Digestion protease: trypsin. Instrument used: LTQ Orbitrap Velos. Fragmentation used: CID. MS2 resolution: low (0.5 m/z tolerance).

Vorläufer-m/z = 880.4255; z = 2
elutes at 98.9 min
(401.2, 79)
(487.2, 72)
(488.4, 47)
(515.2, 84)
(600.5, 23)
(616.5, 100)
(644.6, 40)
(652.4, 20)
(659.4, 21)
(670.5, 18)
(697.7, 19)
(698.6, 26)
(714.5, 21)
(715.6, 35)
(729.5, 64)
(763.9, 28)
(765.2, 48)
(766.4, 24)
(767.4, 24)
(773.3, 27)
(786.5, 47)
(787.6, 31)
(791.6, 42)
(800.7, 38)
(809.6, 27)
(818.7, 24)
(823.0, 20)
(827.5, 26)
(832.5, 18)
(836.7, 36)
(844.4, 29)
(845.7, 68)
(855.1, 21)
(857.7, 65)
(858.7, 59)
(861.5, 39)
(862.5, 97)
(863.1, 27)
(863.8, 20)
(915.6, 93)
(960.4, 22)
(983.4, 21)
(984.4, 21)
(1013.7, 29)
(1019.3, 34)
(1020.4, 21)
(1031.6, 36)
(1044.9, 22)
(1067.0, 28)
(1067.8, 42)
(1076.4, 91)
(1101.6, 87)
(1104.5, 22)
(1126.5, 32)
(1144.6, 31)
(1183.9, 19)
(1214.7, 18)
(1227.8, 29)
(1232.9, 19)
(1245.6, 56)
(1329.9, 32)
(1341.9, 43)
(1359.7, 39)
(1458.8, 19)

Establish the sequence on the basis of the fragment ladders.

The precursor at m/z 880.4255, charge 2+, has a neutral mass of 1758.836 Da.

The y series is read from the C-terminus and starts from water plus a proton (19.018):
y(n) 515.2: +496.2 = a gap of unknown composition
y(n) 616.5: +101.3 = T
y(n) 729.5: +113.0 = L/I
y(n) 800.7: +71.2 = A
y(n) 915.6: +114.9 = D
y(n) 1101.6: +186.0 = W
y(n) 1214.7: +113.1 = L/I
y(n) 1329.9: +115.2 = D
y(n) 1458.8: +128.9 = E
Step from the last y ion to MH+: 301.0 = a gap consistent with D + W

b series read N-terminus first; origin at a proton (1.007):
b(n) 659.4: +658.4 = a gap of unknown composition
b(n) 960.4: +301.0 = a gap consistent with D + W
b(n) 1031.6: +71.2 = A
b(n) 1144.6: +113.0 = L/I
b(n) 1245.6: +101.0 = T
b(n) 1359.7: +114.1 = N
What is left from the last b ion to MH+ less water: 382.1 = a gap of unknown composition

Partial sequence: {301.0}EDLWDALTN{382.1}. Any L could be I.

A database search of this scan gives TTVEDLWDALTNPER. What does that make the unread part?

The gap of 301.0 is TTV, calculated 301.164.
The gap of 382.1 is PER, calculated 382.196.
Peptide mass: 1758.842 Da (calculated).

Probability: 0.99
Peak assignments: y3 or y7²⁺ 401.2 | y4 515.2 | y5 616.5 | b6 659.4 | y6 729.5 | y7 800.7 | b7-H2O 827.5 | y8 915.6 | b8 960.4 | b9-H2O 1013.7 | b9 1031.6 | y9 1101.6 | b10 1144.6 | y10 1214.7 | b11-H2O 1227.8 | b11 1245.6 | y11 1329.9 | b12 1359.7 | y12 1458.8